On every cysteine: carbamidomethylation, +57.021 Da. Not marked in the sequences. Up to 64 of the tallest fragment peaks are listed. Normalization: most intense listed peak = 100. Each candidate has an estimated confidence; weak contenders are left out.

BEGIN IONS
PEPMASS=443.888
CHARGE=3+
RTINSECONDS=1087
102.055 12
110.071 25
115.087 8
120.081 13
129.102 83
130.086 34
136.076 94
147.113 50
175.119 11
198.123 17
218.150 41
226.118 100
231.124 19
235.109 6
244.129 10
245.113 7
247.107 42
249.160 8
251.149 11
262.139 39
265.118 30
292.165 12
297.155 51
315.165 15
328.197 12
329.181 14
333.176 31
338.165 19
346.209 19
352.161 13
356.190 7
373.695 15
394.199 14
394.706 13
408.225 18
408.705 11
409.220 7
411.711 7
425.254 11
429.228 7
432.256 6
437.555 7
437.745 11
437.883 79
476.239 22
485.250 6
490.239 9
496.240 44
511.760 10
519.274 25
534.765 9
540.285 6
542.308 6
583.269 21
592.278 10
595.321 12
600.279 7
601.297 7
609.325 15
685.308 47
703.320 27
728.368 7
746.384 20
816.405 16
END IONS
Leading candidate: EYYKHLYAN[+0.9840]K [very high]
Modifications: deamidation on N9
Elemental formula: C63H88N14O18
Calculated monoisotopic mass: 1328.6401 Da
Matched intensity: 58%
Backbone bonds with an ion: 8 of 9
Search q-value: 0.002
Precursor neutral mass: 1328.642 Da
Ions assigned: a1 (102.055), immonium H (110.071), y1-H2O (129.102), y1-NH3 (130.086), immonium Y (136.076), y1 (147.113), internal-YA (235.109), y2-H2O (244.129), y2-NH3 (245.113), internal-HL (251.149), y2 (262.139), a2 (265.118), y7+++ (292.165), y3-H2O (315.165), y3 (333.176), b5-H2O++ (352.161), y6++ (373.695), b6-H2O++ (408.705), y7-NH3++ (429.228), y7++ (437.745), prec-H2O+++ (437.883), internal-HLYA (485.250), b7-H2O++ (490.239), y4 (496.240), y8++ (519.274), b8++ (534.765), internal-YKHL (542.308), b9-H2O++ (583.269), b9++ (592.278), y5 (609.325), b5-H2O (703.320), y6 (746.384), b6-H2O (816.405)

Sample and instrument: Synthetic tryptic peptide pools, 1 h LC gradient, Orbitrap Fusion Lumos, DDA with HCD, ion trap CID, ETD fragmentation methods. Sample conditions: run type: standard; material: synthetic tryptic peptide pool. The technique used to fragment the peptides was HCD. Source: synthetic peptides.